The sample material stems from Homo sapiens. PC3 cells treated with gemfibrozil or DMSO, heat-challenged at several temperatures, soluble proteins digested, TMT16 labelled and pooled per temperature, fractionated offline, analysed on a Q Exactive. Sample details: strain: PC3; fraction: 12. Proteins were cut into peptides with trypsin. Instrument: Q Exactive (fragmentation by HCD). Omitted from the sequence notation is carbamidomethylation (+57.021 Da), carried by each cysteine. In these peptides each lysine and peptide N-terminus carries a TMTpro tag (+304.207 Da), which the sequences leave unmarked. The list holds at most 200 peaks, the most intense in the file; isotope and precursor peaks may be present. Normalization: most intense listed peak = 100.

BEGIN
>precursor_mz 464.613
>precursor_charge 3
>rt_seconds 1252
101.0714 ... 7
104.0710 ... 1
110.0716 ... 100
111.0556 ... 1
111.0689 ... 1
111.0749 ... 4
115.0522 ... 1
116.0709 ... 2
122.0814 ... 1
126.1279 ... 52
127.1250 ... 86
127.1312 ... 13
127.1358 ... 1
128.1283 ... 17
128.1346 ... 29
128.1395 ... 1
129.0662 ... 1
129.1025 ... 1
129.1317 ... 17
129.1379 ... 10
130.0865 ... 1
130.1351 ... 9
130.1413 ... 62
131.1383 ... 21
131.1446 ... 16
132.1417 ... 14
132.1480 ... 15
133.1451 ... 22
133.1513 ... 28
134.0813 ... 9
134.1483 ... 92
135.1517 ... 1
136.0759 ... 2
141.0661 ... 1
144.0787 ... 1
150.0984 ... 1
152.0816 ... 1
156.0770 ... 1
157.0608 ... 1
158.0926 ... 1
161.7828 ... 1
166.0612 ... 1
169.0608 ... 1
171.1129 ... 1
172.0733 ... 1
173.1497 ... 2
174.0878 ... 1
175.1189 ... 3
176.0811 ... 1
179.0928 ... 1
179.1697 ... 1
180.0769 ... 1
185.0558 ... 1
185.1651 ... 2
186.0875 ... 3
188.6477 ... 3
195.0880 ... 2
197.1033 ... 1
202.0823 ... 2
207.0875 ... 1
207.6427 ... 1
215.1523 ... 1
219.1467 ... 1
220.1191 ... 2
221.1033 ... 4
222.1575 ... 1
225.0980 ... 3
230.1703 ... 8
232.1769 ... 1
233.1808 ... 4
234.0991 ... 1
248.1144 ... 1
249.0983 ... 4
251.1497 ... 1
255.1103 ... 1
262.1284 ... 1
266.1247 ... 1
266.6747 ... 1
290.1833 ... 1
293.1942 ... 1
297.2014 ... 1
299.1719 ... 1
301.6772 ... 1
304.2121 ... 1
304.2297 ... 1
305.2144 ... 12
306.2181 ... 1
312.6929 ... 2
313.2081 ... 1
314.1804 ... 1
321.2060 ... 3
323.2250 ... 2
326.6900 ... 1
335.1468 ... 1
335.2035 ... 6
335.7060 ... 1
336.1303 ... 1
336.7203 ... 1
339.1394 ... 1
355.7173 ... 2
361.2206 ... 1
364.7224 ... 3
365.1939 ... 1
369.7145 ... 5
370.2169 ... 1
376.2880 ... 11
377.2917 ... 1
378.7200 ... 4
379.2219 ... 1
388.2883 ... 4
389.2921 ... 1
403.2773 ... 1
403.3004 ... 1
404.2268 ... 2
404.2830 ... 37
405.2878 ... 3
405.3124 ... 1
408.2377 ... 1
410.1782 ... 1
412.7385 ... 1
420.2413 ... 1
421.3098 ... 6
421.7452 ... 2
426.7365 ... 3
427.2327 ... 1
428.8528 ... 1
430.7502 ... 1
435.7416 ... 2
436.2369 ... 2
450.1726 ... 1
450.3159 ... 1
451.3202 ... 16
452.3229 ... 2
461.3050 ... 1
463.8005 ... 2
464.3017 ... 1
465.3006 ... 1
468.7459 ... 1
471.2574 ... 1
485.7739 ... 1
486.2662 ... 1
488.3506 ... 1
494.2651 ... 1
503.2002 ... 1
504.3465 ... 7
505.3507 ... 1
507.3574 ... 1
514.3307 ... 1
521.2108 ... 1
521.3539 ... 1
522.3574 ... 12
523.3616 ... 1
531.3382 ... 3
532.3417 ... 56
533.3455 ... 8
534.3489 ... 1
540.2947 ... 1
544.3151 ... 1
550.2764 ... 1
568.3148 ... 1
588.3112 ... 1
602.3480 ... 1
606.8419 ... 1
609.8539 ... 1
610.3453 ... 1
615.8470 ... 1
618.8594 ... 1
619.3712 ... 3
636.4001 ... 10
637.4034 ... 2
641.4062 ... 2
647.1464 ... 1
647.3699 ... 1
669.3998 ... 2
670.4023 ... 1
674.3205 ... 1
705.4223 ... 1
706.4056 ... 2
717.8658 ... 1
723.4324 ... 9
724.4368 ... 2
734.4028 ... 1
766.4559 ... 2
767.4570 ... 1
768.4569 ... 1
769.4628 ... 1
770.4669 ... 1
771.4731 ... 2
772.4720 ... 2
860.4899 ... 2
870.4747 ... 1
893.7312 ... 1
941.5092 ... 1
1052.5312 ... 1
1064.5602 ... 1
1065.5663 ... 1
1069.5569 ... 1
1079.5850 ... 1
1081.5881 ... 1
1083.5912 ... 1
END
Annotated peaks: 451.32 y1 +K; 522.36 y2 +A; 636.40 y3 +N; 723.43 y4 +S; 860.49 y5 +H; 430.75 y5++; 404.28 b1 +V; 532.34 b2 +Q; 669.40 b3 +H; 335.20 b3++; 378.72 b4++ +S; 870.47 b5 +N; 435.74 b5++; 941.51 b6 +A; 471.26 b6++; 619.37 y3-NH3; 705.42 y4-H2O; 706.41 y4-NH3; 421.75 y5-H2O++; 485.77 y6-H2O++; 486.27 y6-NH3++; 514.33 b2-H2O; 326.69 b3-NH3++; 369.71 b4-H2O++; 426.74 b5-H2O++; 427.23 b5-NH3++; 376.29 a1; 504.35 a2; 641.41 a3; 158.09 internal NA-CO; 174.09 internal SN-CO; 186.09 internal NA; 197.10 internal HS-CO; 202.08 internal SN; 207.09 internal HS-H2O; 225.10 internal HS; 266.12 internal QH; 339.14 internal HSN; 410.18 internal HSNA; 101.07 immonium Q; 110.07 immonium H; 305.21 cleaved tag; 126.13 reporter; 127.13 reporter; 127.13 reporter; 127.14 reporter; 128.13 reporter; 128.13 reporter; 128.14 reporter; 129.13 reporter; 129.14 reporter; 130.14 reporter; 130.14 reporter; 131.14 reporter; 131.14 reporter; 132.14 reporter; 132.15 reporter; 133.15 reporter; 133.15 reporter; 134.15 reporter; 135.15 reporter; 111.07 immonium H iso1; 306.22 cleaved tag iso1; 335.71 b3++ iso1; 370.22 b4-H2O++ iso1; 377.29 a1 iso1; 379.22 b4++ iso1; 405.29 b1 iso1; 452.32 y1 iso1; 505.35 a2 iso1; 523.36 y2 iso1; 533.35 b2 iso1; 534.35 b2 iso2; 637.40 y3 iso1; 670.40 b3 iso1; 724.44 y4 iso1
Sequence: VQHSNAK
Match confidence: secure
Other possibilities: n/a
PTMs: only the fixed ones | Formula: C48[13C]14H104N14[15N]4O17 | Calculated monoisotopic mass: 1390.8178 Da | Precursor neutral mass: 1390.817 Da